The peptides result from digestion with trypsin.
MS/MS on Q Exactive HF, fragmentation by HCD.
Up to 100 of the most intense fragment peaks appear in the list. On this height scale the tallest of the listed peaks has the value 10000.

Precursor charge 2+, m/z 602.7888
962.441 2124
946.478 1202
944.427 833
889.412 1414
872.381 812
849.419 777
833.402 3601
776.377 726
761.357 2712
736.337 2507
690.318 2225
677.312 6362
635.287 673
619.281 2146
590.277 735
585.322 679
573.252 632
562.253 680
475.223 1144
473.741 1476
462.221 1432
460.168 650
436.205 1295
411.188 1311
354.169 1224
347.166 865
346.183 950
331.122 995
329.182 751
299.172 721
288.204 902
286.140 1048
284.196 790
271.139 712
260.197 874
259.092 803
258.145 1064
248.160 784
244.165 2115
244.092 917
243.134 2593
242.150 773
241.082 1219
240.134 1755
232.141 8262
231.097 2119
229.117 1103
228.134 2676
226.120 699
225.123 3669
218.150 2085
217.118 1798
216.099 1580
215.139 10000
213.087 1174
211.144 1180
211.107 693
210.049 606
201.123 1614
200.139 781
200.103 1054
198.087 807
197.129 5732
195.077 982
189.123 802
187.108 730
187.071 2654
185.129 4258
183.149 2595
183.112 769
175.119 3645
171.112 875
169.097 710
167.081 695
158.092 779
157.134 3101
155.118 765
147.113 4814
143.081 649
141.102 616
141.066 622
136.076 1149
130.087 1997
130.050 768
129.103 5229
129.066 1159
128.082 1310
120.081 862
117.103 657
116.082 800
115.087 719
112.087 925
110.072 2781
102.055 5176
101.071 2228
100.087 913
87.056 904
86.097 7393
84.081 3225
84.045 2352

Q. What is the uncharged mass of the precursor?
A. Mass (neutral) 1203.563 Da, computed as (m/z − 1.00728) × 2.

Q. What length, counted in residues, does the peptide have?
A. 11 residues in total.

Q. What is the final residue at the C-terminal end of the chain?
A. Lysine, symbol K.

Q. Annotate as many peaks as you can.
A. 147.113 (y1), 218.150 (y2), 462.221 (y4), 590.277 (y5), 677.312 (y6), 776.377 (y7), 833.402 (y8), 962.441 (y9), 243.134 (b2), 129.103 (y1-H2O), 130.087 (y1-NH3), 200.139 (y2-H2O), 201.123 (y2-NH3), 329.182 (y3-H2O), 573.252 (y5-NH3), 944.427 (y9-H2O), 225.123 (b2-H2O), 354.169 (b3-H2O), 411.188 (b4-H2O), 102.055 (a1), 215.139 (a2), 286.140 (internal EGV), 331.122 (internal SQD), 460.168 (internal SQDE), 84.045 (imm E-H2O), 84.081 (imm K-NH3), 86.097 (imm L/I), 101.071 (imm Q)

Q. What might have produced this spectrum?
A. ELEGVSQDEAK (firm)

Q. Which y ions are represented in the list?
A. y1, y2, y4, y5, y6, y7, y8 and y9.

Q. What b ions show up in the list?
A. b2.

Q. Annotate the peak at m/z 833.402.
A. That's y8 at m/z 833.402, in other words the last 8 residues (GVSQDEAK), charge 1+.

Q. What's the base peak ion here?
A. m/z 215.139 is due to a2, that is, the first 2 residues (EL), charge 1+, minus CO.